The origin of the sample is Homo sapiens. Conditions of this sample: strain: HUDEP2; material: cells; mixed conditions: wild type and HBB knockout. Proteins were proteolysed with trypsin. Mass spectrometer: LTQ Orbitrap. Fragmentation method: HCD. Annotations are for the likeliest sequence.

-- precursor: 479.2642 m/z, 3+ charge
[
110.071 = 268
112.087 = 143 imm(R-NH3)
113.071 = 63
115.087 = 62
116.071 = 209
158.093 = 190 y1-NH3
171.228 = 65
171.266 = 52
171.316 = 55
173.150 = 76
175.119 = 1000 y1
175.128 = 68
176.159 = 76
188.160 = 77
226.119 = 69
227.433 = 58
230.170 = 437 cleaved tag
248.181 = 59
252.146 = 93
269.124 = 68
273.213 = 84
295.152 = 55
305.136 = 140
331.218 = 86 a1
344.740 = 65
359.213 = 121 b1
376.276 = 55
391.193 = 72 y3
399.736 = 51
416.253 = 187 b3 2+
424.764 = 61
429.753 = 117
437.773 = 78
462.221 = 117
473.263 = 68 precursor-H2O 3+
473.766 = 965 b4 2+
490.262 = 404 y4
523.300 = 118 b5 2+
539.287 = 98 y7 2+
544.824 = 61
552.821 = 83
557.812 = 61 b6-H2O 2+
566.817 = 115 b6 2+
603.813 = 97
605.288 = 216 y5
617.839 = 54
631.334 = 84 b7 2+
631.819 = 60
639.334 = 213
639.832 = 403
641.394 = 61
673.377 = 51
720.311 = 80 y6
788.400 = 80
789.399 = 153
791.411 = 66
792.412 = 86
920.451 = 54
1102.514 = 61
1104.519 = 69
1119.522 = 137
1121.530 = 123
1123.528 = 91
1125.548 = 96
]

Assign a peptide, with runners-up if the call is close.
(tmt)-EK(tmt)DDVSER (almost certain, 99%)

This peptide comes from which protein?
THAP domain-containing protein 1 (THAP1, Q9NVV9), residues 189 to 196.

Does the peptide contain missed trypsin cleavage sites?
1, namely after K2.

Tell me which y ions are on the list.
y1, y3, y4, y5, y6 and y7.

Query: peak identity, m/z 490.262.
You are looking at y4 at m/z 490.262, which corresponds to the last 4 residues (VSER), charge 1+.